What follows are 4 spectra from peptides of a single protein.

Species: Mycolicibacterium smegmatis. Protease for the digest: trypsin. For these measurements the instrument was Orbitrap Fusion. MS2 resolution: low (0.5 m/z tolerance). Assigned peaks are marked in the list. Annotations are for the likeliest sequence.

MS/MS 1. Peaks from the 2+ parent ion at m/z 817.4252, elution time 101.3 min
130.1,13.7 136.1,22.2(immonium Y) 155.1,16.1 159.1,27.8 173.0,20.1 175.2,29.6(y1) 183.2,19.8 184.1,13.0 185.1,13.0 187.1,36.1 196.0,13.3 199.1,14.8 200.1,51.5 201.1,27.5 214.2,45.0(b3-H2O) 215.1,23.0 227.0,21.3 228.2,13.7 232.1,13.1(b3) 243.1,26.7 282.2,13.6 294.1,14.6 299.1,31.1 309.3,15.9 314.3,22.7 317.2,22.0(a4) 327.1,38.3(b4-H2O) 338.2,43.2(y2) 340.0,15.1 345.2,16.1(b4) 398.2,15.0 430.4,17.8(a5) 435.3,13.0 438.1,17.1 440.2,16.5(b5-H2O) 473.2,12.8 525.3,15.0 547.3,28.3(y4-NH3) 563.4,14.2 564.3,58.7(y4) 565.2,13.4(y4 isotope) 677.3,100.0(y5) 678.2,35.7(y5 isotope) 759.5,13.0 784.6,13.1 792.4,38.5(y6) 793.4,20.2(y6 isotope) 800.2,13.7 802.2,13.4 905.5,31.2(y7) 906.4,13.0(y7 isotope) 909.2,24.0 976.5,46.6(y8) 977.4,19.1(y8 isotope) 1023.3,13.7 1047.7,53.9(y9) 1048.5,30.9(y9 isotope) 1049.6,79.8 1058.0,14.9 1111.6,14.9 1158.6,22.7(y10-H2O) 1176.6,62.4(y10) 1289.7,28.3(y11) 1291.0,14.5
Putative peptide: GSSILEAALDLPEYR, 0.99

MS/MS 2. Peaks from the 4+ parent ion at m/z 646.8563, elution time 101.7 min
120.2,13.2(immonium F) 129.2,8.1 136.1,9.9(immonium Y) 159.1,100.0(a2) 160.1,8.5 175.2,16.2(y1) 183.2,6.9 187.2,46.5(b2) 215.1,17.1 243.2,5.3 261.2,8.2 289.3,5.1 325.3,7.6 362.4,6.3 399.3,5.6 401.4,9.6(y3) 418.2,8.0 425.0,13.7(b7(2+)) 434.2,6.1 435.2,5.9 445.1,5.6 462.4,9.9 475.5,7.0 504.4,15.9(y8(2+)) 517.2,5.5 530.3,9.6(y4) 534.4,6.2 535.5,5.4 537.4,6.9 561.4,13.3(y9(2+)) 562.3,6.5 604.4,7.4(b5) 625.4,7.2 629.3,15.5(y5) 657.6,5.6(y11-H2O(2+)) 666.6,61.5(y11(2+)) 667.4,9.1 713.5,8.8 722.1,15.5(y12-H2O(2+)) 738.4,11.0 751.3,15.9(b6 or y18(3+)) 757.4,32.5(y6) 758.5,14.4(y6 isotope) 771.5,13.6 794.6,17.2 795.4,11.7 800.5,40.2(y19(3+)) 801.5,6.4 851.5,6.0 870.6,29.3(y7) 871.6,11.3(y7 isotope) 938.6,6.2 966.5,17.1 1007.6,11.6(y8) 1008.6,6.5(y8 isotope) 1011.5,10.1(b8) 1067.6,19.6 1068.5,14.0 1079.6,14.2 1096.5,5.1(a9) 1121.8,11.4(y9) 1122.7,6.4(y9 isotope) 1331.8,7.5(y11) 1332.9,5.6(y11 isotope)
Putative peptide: SVFNRFPYLEPLNHLQVELLR, 0.99

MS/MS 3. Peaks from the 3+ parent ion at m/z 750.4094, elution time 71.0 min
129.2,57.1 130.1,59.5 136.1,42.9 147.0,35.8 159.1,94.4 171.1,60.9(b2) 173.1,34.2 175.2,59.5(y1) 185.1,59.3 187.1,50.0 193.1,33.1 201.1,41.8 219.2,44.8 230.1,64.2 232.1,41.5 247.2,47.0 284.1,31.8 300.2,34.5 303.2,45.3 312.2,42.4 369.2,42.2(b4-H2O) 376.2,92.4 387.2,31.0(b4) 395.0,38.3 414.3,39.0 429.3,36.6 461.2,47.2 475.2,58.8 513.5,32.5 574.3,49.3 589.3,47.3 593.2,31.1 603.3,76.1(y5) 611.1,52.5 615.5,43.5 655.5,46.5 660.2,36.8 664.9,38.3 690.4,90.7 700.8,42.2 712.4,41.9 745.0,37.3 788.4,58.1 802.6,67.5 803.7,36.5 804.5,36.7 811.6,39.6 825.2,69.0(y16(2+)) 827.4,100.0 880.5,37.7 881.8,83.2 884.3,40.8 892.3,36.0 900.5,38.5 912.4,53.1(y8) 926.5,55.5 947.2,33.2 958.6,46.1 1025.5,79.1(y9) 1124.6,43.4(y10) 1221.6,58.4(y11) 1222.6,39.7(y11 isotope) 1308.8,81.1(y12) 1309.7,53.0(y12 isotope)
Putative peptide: VADTLTGALVSPVITAHPTETR, 0.99

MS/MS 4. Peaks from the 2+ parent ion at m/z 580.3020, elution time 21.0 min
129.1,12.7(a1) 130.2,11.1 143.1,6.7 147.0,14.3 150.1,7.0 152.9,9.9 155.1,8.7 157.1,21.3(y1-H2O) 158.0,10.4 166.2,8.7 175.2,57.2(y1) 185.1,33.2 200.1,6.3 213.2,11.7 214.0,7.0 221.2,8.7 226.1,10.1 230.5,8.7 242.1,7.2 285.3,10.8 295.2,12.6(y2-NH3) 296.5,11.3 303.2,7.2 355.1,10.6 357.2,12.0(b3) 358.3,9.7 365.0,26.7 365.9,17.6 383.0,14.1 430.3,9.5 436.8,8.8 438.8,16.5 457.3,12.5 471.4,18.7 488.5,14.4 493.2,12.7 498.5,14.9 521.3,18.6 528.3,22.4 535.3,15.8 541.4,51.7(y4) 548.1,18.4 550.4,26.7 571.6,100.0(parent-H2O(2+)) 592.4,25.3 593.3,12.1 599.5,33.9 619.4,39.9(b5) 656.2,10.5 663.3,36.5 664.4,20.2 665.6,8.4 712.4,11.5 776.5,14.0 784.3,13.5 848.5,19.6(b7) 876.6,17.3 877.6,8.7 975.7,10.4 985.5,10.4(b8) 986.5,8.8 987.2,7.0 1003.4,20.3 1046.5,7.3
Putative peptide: RTVFDTQHR, 0.99

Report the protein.
Phosphoenolpyruvate carboxylase (ppc, A0QWX4).

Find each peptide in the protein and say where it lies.
VADTLTGALVSPVITAHPTETR (145-166), RTVFDTQHR (168-176), GSSILEAALDLPEYR (558-572), SVFNRFPYLEPLNHLQVELLR (883-903).

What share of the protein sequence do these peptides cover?
The peptides include 67 of the 933 residues of the protein (7%).